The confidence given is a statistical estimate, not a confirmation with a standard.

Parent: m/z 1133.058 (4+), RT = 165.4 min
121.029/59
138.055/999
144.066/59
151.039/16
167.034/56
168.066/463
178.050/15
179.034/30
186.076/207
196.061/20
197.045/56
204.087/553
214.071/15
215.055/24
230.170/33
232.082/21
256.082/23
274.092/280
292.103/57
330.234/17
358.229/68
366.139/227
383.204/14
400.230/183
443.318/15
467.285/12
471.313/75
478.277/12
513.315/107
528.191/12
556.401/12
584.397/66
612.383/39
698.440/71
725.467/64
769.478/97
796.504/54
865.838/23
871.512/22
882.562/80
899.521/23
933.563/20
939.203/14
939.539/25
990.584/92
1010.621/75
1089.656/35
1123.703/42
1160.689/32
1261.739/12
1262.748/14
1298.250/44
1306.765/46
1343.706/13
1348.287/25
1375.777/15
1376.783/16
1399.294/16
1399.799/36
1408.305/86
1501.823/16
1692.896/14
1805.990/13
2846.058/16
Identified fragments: oxonium HexNAc fragment at 138.055; oxonium HexNAc fragment at 144.066; oxonium HexNAc-2H2O at 168.066; oxonium HexNAc-H2O at 186.076; oxonium HexNAc at 204.087; cleaved tag at 230.170; a1 at 330.234; b1 at 358.229; oxonium HexHexNAc at 366.139; y4-NH3 at 383.204; y4 at 400.230; a2 at 443.318; y9 2+ at 467.285; b2 at 471.313; y5 at 513.315; oxonium Hex2HexNAc at 528.191; a3 at 556.401; b3 at 584.397; y6 at 612.383; b4 at 698.440; y7 at 725.467; b5 at 769.478; y8 at 796.504; Y0 3+ at 871.512; b6 at 882.562; y9 at 933.563; Y1 3+ at 939.203; Y1 3+ iso1 at 939.539; y10 at 990.584; b7 at 1010.621; y11 at 1089.656; b8 at 1123.703; y12 at 1160.689; y13 at 1261.739; y13 iso1 at 1262.748; Y0 2+ at 1306.765; y14 at 1375.777; y14 iso1 at 1376.783; Y1 2+ at 1408.305
Likeliest peptide: [TMT6plex]-QLINALQINNTAVGHALVLPAGR with an N-glycan of about 1915 Da, composition not settled, taking the precursor as the M+2 isotope peak (0.90)
Neutral mass: 4528.203 Da

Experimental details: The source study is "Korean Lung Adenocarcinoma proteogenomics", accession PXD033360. Species: Homo sapiens. Conditions of this sample: material: lung tissue; clinical group: never-smoker lung adenocarcinoma without EGFR or ALK alteration; extract: tryptic peptides, high-pH reversed-phase fraction, global proteome; fraction: 17. Digest: trypsin. The spectra come from Q Exactive, and fragmentation was by HCD.